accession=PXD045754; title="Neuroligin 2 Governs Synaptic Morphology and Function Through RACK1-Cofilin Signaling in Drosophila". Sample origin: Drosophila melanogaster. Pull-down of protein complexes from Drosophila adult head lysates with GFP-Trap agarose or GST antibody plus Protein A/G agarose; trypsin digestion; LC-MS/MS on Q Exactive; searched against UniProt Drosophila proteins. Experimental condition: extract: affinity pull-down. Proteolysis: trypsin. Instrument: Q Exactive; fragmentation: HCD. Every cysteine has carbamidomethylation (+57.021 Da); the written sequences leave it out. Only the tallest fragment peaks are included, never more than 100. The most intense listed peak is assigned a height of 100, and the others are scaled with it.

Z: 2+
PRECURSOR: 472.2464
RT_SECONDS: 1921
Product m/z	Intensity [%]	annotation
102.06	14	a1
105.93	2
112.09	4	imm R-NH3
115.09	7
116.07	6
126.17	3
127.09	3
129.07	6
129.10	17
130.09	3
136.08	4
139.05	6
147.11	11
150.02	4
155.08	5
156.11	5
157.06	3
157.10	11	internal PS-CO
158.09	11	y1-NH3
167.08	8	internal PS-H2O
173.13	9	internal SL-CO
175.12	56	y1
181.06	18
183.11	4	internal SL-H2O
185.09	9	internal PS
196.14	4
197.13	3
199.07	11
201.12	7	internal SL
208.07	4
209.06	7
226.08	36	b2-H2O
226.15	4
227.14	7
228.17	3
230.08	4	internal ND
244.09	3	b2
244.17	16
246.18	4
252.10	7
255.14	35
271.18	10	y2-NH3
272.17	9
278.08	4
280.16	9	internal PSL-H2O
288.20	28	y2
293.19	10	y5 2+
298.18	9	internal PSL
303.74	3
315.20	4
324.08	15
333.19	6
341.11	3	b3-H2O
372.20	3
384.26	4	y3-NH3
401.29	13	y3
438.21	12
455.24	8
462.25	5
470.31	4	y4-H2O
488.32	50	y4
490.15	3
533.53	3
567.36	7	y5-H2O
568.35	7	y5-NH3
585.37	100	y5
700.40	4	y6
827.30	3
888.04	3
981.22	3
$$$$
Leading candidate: ENDPSLLR (prob. 0.99)
Elemental formula: C39H66N12O15
Precursor mass error: +1.3 ppm
Explained intensity: 60%
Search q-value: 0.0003
Protein's organism: Drosophila melanogaster
Observed mass: 942.478 Da